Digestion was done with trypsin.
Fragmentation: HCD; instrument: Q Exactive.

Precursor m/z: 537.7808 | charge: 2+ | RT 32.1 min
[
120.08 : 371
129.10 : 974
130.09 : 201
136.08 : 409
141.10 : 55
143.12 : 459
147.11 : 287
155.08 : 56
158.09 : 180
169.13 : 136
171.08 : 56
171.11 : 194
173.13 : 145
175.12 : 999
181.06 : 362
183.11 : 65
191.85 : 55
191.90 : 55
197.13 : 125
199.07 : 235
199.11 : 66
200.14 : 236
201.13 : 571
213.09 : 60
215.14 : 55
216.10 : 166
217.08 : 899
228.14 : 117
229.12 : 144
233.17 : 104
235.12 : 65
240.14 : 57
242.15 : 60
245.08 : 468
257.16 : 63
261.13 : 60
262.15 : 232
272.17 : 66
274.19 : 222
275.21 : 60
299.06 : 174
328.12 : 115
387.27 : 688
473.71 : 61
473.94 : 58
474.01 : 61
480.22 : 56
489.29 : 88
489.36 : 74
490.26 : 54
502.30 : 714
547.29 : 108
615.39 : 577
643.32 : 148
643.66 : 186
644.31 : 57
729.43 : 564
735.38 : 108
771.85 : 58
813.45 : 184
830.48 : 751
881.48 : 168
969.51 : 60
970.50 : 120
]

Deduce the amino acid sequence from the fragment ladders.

The neutral mass is 1073.547 Da for the 2+ precursor at m/z 537.7808.

y series, read from the C-terminus, starting from water plus a proton (19.018):
y1 175.12: +156.10 = R
y2 274.19: +99.07 = V
y3 387.27: +113.08 = L/I
y4 502.30: +115.03 = D
y5 615.39: +113.09 = L/I
y6 729.43: +114.04 = N
y7 830.48: +101.05 = T
Subtracting the last y ion from MH+: 244.07 = possibly D + E, or M(+15.99) + P (order not shown)

Putting the steps together: [244.07 Da]TNLDLVR. This is not a full sequence. Mass does not tell L from I, so L stands for either.

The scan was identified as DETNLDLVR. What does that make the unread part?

The gap of 244.07 is DE, calculated 244.070.
Calculated mass 1073.535 Da; observed 1073.547 Da.

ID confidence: 0.99
Peak assignments:
y1-17 158.09
y1 175.12
int. NL-28 200.14
int. LD-28 201.13
int. TN 216.10
a2 217.08
int. NL 228.14
int. LD 229.12
b2 245.08
y2-17 257.16
y2 274.19
b3-18 328.12
y3 387.27
y4 502.30
y5 615.39
y6 729.43
y7-17 813.45
y7 830.48